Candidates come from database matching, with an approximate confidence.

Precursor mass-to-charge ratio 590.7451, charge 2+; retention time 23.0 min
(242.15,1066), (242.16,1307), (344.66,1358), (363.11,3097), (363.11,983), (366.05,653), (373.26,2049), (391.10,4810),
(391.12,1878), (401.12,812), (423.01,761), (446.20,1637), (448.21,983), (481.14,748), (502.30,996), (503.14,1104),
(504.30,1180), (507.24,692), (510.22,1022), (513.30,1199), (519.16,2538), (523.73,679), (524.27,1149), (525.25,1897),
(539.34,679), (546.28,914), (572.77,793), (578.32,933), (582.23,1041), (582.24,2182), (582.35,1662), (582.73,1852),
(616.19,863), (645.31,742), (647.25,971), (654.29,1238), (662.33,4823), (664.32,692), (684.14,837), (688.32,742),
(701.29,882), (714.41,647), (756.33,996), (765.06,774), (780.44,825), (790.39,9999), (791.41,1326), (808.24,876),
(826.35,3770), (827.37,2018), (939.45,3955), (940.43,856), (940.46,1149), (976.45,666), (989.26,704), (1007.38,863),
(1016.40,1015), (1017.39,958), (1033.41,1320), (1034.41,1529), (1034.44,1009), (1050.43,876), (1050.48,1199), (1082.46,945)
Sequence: FY[Phospho]QC[Carbamidomethyl]EVVR, 0.99
Modifications: phosphorylation on Y2 and carbamidomethylation on C4 | Formula: C49H74N13O17PS | Error: -2.3 ppm | Bonds covered: 5 of 7 | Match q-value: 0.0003 | Taxon: Homo sapiens | Stretches of unproven order: V6-R8
Labelled peaks: 363.11 is a2; 373.26 is y3; 391.10 is b2; 502.30 is y4; 519.16 is b3; 582.23 is prec-NH3(2+); 645.31 is y5-NH3; 662.33 is y5; 790.39 is y6; 808.24 is b5; 1016.40 is y7-NH3; 1033.41 is y7

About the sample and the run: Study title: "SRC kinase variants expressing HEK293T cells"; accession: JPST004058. The sample derives from Homo sapiens. Conditions of this sample: strain: HEK293T; material: cell lysate; extract: TiO2 phosphopeptide enrichment. Enzymatic digestion was performed using trypsin.